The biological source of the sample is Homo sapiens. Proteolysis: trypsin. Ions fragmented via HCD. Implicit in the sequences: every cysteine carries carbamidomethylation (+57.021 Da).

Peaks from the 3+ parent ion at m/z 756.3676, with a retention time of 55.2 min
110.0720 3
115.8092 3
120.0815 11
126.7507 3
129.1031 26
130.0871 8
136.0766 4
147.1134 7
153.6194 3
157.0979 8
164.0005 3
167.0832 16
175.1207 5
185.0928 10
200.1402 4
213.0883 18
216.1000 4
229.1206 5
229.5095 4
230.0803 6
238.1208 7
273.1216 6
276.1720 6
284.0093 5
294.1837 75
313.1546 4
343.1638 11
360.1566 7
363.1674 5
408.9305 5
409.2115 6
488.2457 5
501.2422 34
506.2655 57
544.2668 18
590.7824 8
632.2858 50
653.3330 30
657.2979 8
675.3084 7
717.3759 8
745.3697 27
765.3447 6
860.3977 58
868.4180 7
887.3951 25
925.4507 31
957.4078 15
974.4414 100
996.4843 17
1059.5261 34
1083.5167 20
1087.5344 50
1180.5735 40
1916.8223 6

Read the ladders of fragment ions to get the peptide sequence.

The precursor, m/z 756.3676 with charge state 3+, has neutral mass 2266.081 Da.

y series, reading in from the C-terminus, initial value water plus a proton (19.018):
y1 147.1134: +128.0956 = K
y2 294.1837: +147.0703 = F
y3 409.2115: +115.0278 = D
y4 506.2655: +97.0540 = P
y5 653.3330: +147.0675 = F
y7 868.4180: +215.0850 = a gap that could be N + T, or Q + S
y8 925.4507: +57.0327 = G
y9 996.4843: +71.0336 = A
y10 1083.5167: +87.0324 = S
y11 1180.5735: +97.0568 = P
From the last y ion to the intact peptide (MH+): 1086.51 = a gap, not read here

Reading the b ions from the N-terminus, with a proton (1.007) as the start:
b 501.2422: +500.2349 = a gap, not read here
b 632.2858: +131.0436 = M
b 745.3697: +113.0839 = L/I
b 860.3977: +115.0280 = D
b 974.4414: +114.0437 = N
b 1087.5344: +113.0930 = L/I

Reading, N- to C-terminus: [500.2349 Da]MLDNLPSAG[215.0850 Da]FPDFK (unresolved stretches are given as masses). Any L could be I.

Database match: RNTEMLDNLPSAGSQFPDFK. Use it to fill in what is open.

RNTE accounts for the 500.2349 gap (calc. 500.234).
SQ accounts for the 215.0850 gap (calc. 215.091).
The peptide's calculated mass is 2266.069 Da.

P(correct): 0.99
Ions assigned: 120.0815 imm. F | 129.1031 y1-H2O | 130.0871 y1-NH3 | 136.0766 b2++ | 147.1134 y1 | 157.0979 int PS-CO | 167.0832 int PS-H2O | 185.0928 int PS | 213.0883 int PD | 216.1000 int NT | 229.1206 int LD | 230.0803 int DN | 273.1216 int GSQ | 276.1720 y2-H2O | 294.1837 y2 | 313.1546 int PSAG | 343.1638 int LDN | 360.1566 int FPD | 363.1674 int SQF | 409.2115 y3 | 488.2457 y4-H2O | 501.2422 b4 | 506.2655 y4 | 544.2668 b9++ | 590.7824 y11++ | 632.2858 b5 | 653.3330 y5 | 717.3759 a6 | 745.3697 b6 | 860.3977 b7 | 868.4180 y7 | 925.4507 y8 | 957.4078 b8-NH3 | 974.4414 b8 | 996.4843 y9 | 1059.5261 a9 | 1083.5167 y10 | 1087.5344 b9 | 1180.5735 y11